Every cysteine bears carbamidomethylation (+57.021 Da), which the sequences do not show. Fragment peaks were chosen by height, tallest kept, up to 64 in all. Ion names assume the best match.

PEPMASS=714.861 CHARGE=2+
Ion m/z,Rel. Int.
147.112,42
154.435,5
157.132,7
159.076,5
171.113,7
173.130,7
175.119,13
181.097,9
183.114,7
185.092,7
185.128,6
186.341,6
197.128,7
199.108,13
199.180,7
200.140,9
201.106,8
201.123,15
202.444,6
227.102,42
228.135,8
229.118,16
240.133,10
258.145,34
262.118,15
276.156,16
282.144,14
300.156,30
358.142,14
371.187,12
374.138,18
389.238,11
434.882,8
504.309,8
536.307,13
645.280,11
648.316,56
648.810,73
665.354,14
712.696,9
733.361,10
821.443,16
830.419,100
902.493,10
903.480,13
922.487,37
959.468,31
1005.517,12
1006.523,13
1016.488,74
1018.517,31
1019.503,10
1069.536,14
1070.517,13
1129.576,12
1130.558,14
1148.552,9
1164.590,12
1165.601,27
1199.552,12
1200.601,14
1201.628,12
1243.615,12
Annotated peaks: 175.119 y1, 201.123 a2, 229.118 b2, 282.144 b3-H2O, 300.156 b3, 733.361 y6, 830.419 y7, 959.468 y8, 1016.488 y9, 1129.576 y10, 1200.601 y11
Peptide call: EVALGEPGELVCR, near certain, 99%
Modifications: only the fixed ones | Intensity explained: 29% | Species: Bdellovibrio bacteriovorus | Neutral mass: 1427.707 Da

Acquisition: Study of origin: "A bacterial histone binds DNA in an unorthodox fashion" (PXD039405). Sample conditions: organism: Bdellovibrio bacteriovorus; material: cells; extract: whole cell extract; method: Q Exactive, HCD, 120 min gradient. enzyme=trypsin. Fragmentation = HCD.